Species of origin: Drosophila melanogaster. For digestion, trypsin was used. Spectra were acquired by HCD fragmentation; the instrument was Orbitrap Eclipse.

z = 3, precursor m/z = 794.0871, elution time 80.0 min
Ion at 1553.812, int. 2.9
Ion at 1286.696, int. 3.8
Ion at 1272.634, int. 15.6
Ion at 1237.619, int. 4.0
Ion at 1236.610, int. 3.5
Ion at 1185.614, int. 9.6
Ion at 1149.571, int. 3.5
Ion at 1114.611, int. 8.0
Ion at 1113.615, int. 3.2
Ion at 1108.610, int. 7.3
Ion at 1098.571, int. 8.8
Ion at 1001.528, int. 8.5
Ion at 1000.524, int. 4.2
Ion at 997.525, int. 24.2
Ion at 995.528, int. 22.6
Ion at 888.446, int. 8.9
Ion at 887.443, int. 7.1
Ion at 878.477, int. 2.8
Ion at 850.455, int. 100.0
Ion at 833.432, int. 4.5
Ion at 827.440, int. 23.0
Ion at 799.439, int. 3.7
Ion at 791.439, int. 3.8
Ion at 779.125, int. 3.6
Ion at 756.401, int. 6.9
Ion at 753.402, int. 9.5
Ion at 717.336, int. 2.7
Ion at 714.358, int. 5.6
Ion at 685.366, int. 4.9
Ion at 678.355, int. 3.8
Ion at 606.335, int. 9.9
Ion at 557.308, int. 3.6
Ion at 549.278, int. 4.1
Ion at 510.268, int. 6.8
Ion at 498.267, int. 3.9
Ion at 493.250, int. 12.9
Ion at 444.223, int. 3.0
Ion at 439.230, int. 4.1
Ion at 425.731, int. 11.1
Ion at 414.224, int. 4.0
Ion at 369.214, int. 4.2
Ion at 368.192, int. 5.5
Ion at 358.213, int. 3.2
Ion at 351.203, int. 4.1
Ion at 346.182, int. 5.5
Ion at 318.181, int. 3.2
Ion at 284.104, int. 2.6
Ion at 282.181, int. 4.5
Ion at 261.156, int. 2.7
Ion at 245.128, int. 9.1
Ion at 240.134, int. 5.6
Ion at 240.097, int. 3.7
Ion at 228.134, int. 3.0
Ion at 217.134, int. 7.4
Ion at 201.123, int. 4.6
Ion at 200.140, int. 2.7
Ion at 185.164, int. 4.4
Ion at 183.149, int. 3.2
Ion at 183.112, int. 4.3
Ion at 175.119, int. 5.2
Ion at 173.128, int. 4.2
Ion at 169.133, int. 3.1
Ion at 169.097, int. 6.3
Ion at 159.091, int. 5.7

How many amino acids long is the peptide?
Length: 23 residues.

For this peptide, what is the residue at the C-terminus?
R, arginine.

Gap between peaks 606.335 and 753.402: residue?
The peaks are 147.067 apart, matching phenylalanine (F) with residue mass 147.068.

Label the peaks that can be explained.
169.097 [int. PA], 173.128 [int. IS-CO], 175.119 [y(1)], 183.112 [int. IS-H2O], 201.123 [int. IS], 217.134 [int. FP-CO], 240.134 [int. PAA], 245.128 [int. FP], 282.181 [int. PAI], 318.181 [b(3)], 346.182 [y(3)], 358.213 [int. PFI], 368.192 [int. PAAQ], 369.214 [int. PAIS], 425.731 [y(7)++], 439.230 [int. PAAQA], 493.250 [y(4)], 510.268 [int. PAAQAA], 557.308 [b(6)], 606.335 [y(5)], 685.366 [b(7)], 753.402 [y(6)], 756.401 [b(8)], 799.439 [a(9)], 827.440 [b(9)], 833.432 [y(7)-NH3], 850.455 [y(7)], 995.528 [b(11)], 997.525 [y(8)], 1098.571 [y(9)], 1108.610 [b(12)], 1185.614 [y(10)], 1272.634 [y(11)], 1553.812 [y(14)]

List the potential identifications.
IGFPAAQAAPAISSTFPFIFGNR
Est. probability: 0.99
Alternatives: nothing close

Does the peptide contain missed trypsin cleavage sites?
None.